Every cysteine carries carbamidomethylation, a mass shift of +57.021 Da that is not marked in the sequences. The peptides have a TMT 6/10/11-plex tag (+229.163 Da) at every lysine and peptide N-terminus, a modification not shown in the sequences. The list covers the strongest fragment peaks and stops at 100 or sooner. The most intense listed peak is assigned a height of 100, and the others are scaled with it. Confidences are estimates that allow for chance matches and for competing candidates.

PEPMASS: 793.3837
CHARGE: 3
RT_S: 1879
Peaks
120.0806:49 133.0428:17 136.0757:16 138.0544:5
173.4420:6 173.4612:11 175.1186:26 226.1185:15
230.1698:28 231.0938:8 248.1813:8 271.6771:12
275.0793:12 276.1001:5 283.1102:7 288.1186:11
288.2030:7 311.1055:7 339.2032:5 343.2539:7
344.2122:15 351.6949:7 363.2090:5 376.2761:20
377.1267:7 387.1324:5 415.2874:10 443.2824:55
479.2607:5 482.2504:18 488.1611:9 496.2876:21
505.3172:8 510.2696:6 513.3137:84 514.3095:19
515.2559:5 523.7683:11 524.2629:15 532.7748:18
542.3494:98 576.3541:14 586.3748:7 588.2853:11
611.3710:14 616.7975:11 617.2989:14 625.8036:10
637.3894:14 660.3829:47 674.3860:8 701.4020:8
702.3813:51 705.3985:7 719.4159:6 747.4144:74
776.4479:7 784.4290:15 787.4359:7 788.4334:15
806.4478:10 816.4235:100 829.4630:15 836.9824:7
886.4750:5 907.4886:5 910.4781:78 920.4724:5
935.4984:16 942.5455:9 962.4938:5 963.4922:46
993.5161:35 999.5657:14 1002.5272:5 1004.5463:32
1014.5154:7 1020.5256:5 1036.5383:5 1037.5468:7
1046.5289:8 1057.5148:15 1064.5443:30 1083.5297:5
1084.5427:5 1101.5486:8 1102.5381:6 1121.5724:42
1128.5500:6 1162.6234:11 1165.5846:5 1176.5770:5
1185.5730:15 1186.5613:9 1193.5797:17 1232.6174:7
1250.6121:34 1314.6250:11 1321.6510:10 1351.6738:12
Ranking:
* NVVCNFTEGAM[+15.9949]YSFPQIR 99%
Modified residues: oxidation on M11 | Monoisotopic mass: 2377.1398 Da | Cleavages seen: 16 of 17 | Source protein: Glutamate--glyoxylate aminotransferase 1 (GGAT1, Q9LR30) | Residues: 379-396 | Taxon: Arabidopsis thaliana | Precursor neutral mass: 2377.129 Da
Peak assignments: {"b5": 816.4235, "b3": 542.3494, "y4": 513.3137, "y7": 910.4781, "y6": 747.4144, "b2": 443.2824, "b4": 702.3813, "imm(F)": 120.0806, "y5": 660.3829, "b6": 963.4922, "y10-CH4SO": 1121.5724, "y8-CH4SO": 993.5161, "b9": 1250.6121, "b7": 1064.5443, "intact tag": 230.1698, "y1": 175.1186, "y4-NH3": 496.2876, "imm(C(cam))": 133.0428, "b8": 1193.5797, "imm(Y)": 136.0757, "a6": 935.4984, "a5": 788.4334, "y8": 1057.5148, "b1": 344.2122, "int PQ": 226.1185, "y10": 1185.5730, "int CN": 275.0793, "y11": 1314.6250, "int TEG": 288.1186, "a2": 415.2874, "b10": 1321.6510, "b7-H2O": 1046.5289, "a4": 674.3860, "int M[+15.9949]Y-CO": 283.1102, "y2": 288.2030, "a7 isotope": 1037.5468, "int M[+15.9949]Y": 311.1055, "y9": 1128.5500, "a7": 1036.5383, "int GAM[+15.9949]": 276.1001, "a8": 1165.5846, "int PQI": 339.2032}

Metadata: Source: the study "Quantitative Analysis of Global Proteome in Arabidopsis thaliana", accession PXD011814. The sample material stems from Arabidopsis thaliana. Digestion protease: trypsin. Fragmentation: HCD; instrument: Q Exactive.